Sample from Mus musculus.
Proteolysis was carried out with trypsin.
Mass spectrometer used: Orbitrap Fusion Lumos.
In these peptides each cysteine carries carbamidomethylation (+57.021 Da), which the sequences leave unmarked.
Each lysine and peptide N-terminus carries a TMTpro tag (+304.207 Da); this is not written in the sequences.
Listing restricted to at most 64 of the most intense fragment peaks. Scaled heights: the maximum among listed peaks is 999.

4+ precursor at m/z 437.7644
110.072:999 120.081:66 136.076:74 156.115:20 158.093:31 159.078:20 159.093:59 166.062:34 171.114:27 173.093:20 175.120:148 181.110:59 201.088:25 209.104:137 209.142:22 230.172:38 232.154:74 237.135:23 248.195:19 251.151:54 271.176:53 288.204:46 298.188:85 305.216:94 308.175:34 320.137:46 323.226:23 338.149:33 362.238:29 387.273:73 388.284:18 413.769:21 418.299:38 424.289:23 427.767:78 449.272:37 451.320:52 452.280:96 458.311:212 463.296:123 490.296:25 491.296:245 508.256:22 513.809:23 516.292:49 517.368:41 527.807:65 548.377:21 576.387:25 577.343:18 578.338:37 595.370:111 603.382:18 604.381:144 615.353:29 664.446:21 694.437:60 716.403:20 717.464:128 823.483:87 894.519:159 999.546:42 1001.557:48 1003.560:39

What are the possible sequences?
1) WLLHAEVHAVLR 0.99

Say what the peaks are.
175.120 y1+ +R, 288.204 y2+ +L, 387.273 y3+ +V, 458.311 y4+ +A, 595.370 y5+ +H, 298.188 y5++, 694.437 y6+ +V, 232.154 y6+++, 823.483 y7+ +E, 894.519 y8+ +A, 516.292 y9++ +H, 491.296 b1+ +W, 604.381 b2+ +L, 717.464 b3+ +L, 427.767 b4++ +H, 527.807 b6++ +AE, 577.343 b7++ +V, 158.093 y1-NH3+, 271.176 y2-NH3+, 578.338 y5-NH3+, 463.296 a1+, 576.387 a2+, 171.114 internal AV, 173.093 internal AE-CO, 181.110 internal HA-CO, 201.088 internal AE, 209.104 internal HA, 209.142 internal VH-CO, 237.135 internal VH, 251.151 internal LH, 308.175 internal VHA, 320.137 internal HAE-H2O, 338.149 internal HAE, 110.072 imm(H), 159.093 imm(W), 305.216 whole tag